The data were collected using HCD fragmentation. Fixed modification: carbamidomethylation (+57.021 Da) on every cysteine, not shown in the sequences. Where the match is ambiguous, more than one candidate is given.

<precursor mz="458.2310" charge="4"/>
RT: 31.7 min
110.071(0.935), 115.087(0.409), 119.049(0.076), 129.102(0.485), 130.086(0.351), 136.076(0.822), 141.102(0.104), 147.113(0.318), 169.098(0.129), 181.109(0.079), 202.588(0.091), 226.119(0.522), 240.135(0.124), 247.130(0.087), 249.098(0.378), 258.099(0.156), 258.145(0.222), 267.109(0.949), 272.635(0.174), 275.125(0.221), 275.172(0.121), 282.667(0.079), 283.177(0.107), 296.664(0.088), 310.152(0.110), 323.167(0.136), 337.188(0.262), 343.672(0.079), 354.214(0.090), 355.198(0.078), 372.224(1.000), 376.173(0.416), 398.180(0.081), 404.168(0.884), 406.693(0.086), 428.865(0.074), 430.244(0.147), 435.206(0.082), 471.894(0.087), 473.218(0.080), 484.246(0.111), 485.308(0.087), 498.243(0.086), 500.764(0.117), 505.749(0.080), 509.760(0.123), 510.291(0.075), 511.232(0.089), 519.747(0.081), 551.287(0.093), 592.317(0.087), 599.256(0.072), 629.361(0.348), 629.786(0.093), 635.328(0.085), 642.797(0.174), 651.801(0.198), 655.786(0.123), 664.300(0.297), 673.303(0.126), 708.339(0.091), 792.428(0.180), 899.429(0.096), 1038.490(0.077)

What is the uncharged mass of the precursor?
1828.895 Da = 4 × (m/z − 1.00728).

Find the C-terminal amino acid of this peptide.
Residue: lysine (K).

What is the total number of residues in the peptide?
It has 16 residues.

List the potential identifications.
[+43.0058]-SHHPARTAHYGSLPQK (prob. 90%)

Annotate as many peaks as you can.
- y1 +K, 147.113
- y2 +Q, 275.172
- y3 +P, 372.224
- y4 +L, 485.308
- y6 +GS, 629.361
- y7 +Y, 792.428
- y9^2+ +AH, 500.764
- y10^2+ +T, 551.287
- b9, 1038.490
- b9^2+, 519.747
- b12^2+ +YGS, 673.303
- y1-H2O, 129.102
- y1-NH3, 130.086
- y2-NH3, 258.145
- y3-H2O, 354.214
- y3-NH3, 355.198
- b12-H2O^2+, 664.300
- int. PA-CO, 141.102
- int. PA, 169.098
- int. PQ, 226.119
- int. HH-CO, 247.130
- int. HH, 275.125
- int. TAH, 310.152
- H immonium, 110.071
- Y immonium, 136.076

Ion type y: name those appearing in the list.
y1, y2, y3, y4, y6, y7, y9 and y10.

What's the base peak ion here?
m/z 372.224 represents y3, namely the last 3 residues (PQK), charge 1+.